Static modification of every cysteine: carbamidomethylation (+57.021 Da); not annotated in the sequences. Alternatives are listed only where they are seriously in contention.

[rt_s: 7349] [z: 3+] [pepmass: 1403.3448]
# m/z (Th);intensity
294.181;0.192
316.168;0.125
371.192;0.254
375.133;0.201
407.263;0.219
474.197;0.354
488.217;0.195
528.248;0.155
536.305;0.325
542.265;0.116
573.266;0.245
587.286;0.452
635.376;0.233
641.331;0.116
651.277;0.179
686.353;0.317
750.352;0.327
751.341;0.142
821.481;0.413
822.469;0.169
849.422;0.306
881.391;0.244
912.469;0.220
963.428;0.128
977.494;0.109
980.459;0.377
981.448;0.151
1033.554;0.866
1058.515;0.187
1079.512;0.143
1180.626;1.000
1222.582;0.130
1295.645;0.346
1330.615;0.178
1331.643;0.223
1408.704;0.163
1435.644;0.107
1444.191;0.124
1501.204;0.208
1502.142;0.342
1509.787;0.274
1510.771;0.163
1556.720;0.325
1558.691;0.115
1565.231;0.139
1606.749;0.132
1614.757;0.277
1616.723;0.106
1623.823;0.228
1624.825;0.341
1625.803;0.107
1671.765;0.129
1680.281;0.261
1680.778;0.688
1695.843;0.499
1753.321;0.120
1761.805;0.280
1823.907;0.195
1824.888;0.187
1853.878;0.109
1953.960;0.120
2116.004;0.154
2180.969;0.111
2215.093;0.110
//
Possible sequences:
* VVGDMALYMVQNNLSENDVYEKGETLDFPDSVVELFK, 99%
Formula: C187H287N43O63S2
Monoisotopic mass: 4207.0017 Da
Mass error: +2.6 ppm
Matched intensity: 68%
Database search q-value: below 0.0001
Protein: Pyruvate carboxylase (BATR1942_05205, A0ABM5LVT0)
Residues: 882-918
Organism: Bacillus atrophaeus
Fragment matches:
m/z 294.181: y2+
m/z 316.168: int MAL
m/z 371.192: b4+
m/z 375.133: int GDMA
m/z 407.263: y3+
m/z 536.305: y4+
m/z 573.266: b6+
m/z 635.376: y5+
m/z 686.353: b7+
m/z 821.481: y7+
m/z 849.422: b8+
m/z 912.469: y16++
m/z 980.459: b9+
m/z 1033.554: y9+
m/z 1058.515: y18++
m/z 1079.512: b10+
m/z 1180.626: y10+
m/z 1222.582: y21++
m/z 1295.645: y11+
m/z 1330.615: y23++
m/z 1408.704: y12+
m/z 1435.644: b13+
m/z 1444.191: y25++
m/z 1501.204: y26++
m/z 1509.787: y13+
m/z 1556.720: y27-NH3++
m/z 1565.231: y27++
m/z 1614.757: y28++
m/z 1671.765: y29-NH3++
m/z 1680.281: y29++
m/z 1680.778: y29++ 13C
m/z 1695.843: y15+
m/z 1753.321: y30-NH3++
m/z 1761.805: y30++
m/z 1823.907: y16+
m/z 1853.878: y32++
m/z 2116.004: y18+
m/z 2215.093: y19+

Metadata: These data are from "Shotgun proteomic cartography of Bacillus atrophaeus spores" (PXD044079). The sample was prepared from Bacillus atrophaeus ATCC 9372. The proteins had been digested by trypsin. Measurements were performed with Q Exactive HF as the instrument.